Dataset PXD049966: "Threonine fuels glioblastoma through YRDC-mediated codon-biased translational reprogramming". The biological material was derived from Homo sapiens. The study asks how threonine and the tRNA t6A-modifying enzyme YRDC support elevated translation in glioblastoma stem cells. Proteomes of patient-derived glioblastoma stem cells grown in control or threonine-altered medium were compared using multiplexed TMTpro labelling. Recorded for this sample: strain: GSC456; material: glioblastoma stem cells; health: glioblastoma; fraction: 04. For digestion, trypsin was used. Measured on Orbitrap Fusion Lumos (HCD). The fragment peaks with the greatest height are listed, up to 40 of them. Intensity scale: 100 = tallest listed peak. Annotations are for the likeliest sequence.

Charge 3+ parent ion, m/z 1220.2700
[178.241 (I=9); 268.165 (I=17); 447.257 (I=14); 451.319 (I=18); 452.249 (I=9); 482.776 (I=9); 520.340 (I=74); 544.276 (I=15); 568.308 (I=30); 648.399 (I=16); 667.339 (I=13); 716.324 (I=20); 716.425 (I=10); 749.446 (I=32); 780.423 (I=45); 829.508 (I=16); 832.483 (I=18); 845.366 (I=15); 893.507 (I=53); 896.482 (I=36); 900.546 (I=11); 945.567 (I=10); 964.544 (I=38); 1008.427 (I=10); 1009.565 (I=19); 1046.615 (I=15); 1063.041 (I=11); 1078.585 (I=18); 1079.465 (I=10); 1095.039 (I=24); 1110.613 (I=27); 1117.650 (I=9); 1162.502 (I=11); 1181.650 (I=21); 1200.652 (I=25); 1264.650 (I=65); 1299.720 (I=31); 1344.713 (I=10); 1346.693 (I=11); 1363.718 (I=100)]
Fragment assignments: 451.319: y_1 | 452.249: b_1 | 667.339: b_3 | 780.423: b_4 | 893.507: b_5 | 964.544: b_6 | 1078.585: b_7 | 1264.650: b_9 | 1363.718: b_10 | 716.425: b_4-CH4SO | 829.508: b_5-CH4SO | 900.546: b_6-CH4SO | 1200.652: b_9-CH4SO | 1299.720: b_10-CH4SO | 1346.693: b_10-NH3 | 268.165: internal-PGL | 544.276: internal-PGLFE
Top hit: [+304.2071]-M[+15.9949]NTLLANGEVPGLFEGDEYATLM[+31.9898]TQC[+57.0215]K[+304.2071] - 35%